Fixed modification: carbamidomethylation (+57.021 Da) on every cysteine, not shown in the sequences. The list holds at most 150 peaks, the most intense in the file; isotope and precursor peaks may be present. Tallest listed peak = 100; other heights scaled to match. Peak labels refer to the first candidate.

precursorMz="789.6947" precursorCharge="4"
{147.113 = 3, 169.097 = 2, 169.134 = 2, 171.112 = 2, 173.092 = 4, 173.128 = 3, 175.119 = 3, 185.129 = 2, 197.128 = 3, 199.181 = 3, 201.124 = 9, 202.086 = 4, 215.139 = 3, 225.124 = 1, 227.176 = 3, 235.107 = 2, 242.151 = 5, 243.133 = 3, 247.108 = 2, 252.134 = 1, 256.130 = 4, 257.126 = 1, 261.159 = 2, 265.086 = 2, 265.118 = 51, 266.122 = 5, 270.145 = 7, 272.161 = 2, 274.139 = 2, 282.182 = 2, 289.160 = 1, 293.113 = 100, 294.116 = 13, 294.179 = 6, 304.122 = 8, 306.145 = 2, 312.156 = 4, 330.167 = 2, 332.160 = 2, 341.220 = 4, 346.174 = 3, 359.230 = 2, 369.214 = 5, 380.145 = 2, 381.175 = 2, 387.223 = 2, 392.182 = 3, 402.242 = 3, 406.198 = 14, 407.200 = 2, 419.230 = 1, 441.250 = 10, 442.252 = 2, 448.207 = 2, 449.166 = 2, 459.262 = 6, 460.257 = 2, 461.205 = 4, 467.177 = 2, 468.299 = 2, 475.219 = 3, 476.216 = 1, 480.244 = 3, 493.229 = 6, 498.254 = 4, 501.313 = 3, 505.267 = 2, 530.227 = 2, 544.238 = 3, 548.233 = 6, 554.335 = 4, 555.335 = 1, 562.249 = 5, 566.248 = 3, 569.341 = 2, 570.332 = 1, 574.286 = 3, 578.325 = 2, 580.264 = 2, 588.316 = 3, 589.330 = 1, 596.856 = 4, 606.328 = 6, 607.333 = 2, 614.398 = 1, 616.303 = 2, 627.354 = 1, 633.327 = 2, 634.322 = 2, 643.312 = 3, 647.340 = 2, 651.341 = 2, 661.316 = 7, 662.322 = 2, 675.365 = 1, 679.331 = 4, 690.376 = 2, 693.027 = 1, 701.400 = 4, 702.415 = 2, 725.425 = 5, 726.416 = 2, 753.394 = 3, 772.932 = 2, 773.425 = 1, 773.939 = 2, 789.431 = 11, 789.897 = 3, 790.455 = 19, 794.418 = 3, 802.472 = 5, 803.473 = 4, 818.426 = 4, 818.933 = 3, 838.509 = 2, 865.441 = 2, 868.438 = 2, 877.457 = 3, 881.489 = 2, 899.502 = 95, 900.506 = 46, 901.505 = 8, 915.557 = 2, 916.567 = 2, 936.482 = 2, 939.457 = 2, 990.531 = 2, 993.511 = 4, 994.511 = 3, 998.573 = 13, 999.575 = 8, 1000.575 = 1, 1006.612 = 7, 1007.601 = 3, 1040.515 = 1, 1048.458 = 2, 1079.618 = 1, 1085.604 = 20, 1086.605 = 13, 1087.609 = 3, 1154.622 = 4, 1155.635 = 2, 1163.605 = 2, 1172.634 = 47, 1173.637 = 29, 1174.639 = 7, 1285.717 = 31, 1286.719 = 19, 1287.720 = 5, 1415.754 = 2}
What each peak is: [(175.119, "y1 +R"), (468.299, "y4 +PPV"), (569.341, "y5 +T"), (725.425, "y7 +GV"), (838.509, "y8 +L"), (1006.612, "y10 +PA"), (596.856, "y12++ +SV"), (578.325, "b7-H2O")]
Call: VVGGSVPLESSVLVSIEPVDSVPALGVTPPVR
Estimated confidence: tentative
Probably co-isolated: YEISSVPTFLFFK (2+), giving y1 147.113, b2 293.113, y2 294.179, b3 406.198, y3 441.250, b4 493.229, y4 554.335, b5 580.264, b6 679.331, y5 701.400, y7 899.502, y8 998.573, y9 1085.604, y10 1172.634, y11 1285.717

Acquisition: The sample originates from Bos taurus. Frozen pituitary tissue was bead-homogenised and the protein extracted, then digested with the PreOmics iST kit. Label-free LC-MS/MS used an M-Class UPLC coupled to a Q Exactive HF-X in random order. Proteins were quantified with MaxQuant. Sample conditions: material: anterior pituitary; time: 21 weeks of age. The proteins were cleaved with trypsin. Fragmentation was carried out by HCD.